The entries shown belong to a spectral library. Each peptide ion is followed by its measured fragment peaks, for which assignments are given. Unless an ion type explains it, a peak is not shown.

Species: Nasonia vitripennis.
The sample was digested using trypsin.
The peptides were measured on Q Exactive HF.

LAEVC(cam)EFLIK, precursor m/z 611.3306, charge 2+
86.097,100 [imm(L/I)]|102.055,10 [imm(E)]|120.081,37 [imm(F)]|129.102,32 [y1-H2O]|130.086,10 [y1-NH3]
147.113,23 [y1]|157.133,37 [a2]|185.128,40 [b2]|199.180,13 [int LI-CO]|201.086,8 [int AE]
227.175,6 [int LI]|260.196,7 [y2]|314.170,13 [b3]|437.146,7 [int C(cam)EF]|520.353,7 [y4]
809.422,22 [y6]|908.489,14 [y7]|1037.533,16 [y8]|1108.571,9 [y9]
How sure: 99%

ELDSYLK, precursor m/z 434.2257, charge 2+
84.045,8 [imm(E-H2O)]|84.081,16 [imm(K-NH3)]|86.097,100 [imm(L/I)]|88.040,7 [imm(D)]|129.102,18 [y1-H2O]
130.086,10 [y1-NH3]|136.076,40 [imm(Y)]|147.113,21 [y1]|215.139,11 [a2]|225.123,7 [b2-H2O]
260.197,10 [y2]|510.293,6 [y4]|625.318,8 [y5]
How sure: 98%

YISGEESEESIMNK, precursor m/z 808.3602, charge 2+
129.102,41 [y1-H2O]|130.086,10 [y1-NH3]|136.075,70 [imm(Y)]|147.113,18 [y1]|249.159,100 [a2]
261.155,10 [y2]|277.154,22 [b2]|392.194,12 [y3]|592.309,9 [y5]|721.350,5 [y6]
937.431,15 [y8]|1066.463,18 [y9]|1252.531,13 [y11]|1339.566,66 [y12]
How sure: 99%